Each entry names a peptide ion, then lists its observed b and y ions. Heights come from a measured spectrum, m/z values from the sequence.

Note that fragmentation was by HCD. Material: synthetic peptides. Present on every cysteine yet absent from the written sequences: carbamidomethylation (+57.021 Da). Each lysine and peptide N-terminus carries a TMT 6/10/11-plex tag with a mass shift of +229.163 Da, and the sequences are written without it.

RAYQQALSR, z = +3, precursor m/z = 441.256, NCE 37
175.119 819 y1+
188.121 10 y3++
193.639 220 b1++
229.158 40 b2++
262.151 380 y2+
310.690 100 b3++
374.719 240 b4++
375.235 539 y3+
386.271 30 b1+
438.748 999 b5++
446.272 899 y4+
457.308 20 b2+
474.267 749 b6++
530.809 250 b7++
574.331 749 y5+
620.372 320 b3+
702.389 220 y6+
748.430 120 b4+
865.453 140 y7+
876.489 120 b5+
936.490 180 y8+
947.526 140 b6+

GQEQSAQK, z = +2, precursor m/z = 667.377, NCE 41
287.192 509 b1+
376.276 999 y1+
415.250 529 b2+
504.334 629 y2+
544.293 789 b3+
575.371 220 y3+
662.403 739 y4+
672.351 849 b4+
759.383 599 b5+
790.462 280 y5+
830.421 280 b6+
958.479 470 b7+

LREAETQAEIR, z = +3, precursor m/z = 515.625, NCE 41
175.119 999 y1+
250.181 180 b2++
288.203 430 y2+
314.703 100 b3++
343.254 60 b1+
350.221 30 b4++
414.742 140 b5++
417.246 140 y3+
465.266 160 b6++
488.283 390 y4+
529.296 659 b7++
564.814 360 b8++
616.341 180 y5+
629.335 410 b9++
717.389 280 y6+
846.432 70 y7+
917.469 130 y8+
929.525 40 b6+
1046.511 110 y9+
1057.584 60 b7+
1257.664 30 b9+

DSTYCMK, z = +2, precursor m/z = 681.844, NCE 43
345.197 999 b1+
376.276 899 y1+
432.229 460 b2+
507.316 330 y2+
533.277 500 b3+
667.347 410 y3+
696.340 420 b4+
830.410 190 y4+
856.371 470 b5+
931.458 170 y5+
1018.490 290 y6+

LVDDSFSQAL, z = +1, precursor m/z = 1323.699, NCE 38
132.102 20 y1+
343.254 789 b1+
442.323 310 b2+
557.350 500 b3+
672.377 999 b4+
759.409 380 b5+
906.477 160 b6+
993.509 110 b7+
1121.568 80 b8+
1192.605 20 b9+

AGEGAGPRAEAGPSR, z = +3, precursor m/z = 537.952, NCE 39
175.119 549 y1+
262.151 20 y2+
301.207 100 b1+
358.229 60 b2+
359.204 70 y3+
416.225 190 y4+
463.256 180 b8++
470.752 70 y9++
487.262 729 y5+
498.775 30 b9++
499.262 70 y10++
534.781 20 y11++
544.293 340 b4+
563.296 849 b10++
598.815 170 b11++
615.330 270 b5+
616.305 210 y6+
627.325 999 b12++
656.324 160 y14++
672.351 310 b6+
675.852 30 b13++
687.342 290 y7+
719.368 320 b14++
1253.644 10 b12+

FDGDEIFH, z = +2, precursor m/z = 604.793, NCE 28
156.077 999 y1+
303.145 380 y2+
377.239 20 b1+
416.229 30 y3+
492.266 80 b2+
545.272 50 y4+
549.287 10 b3+
664.314 190 b4+
717.320 30 y6+
793.357 509 b5+
906.441 659 b6+
1053.509 679 b7+

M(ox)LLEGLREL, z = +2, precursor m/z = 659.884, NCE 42
132.102 130 y1+
261.145 40 y2+
377.206 200 b1+
417.246 110 y3+
490.290 160 b2+
529.815 30 b7++
530.330 60 y4+
587.351 999 y5+
594.336 20 b8++
603.374 160 b3+
716.394 260 y6+
732.416 70 b4+
789.438 130 b5+
829.478 390 y7+
902.522 30 b6+
942.562 390 y8+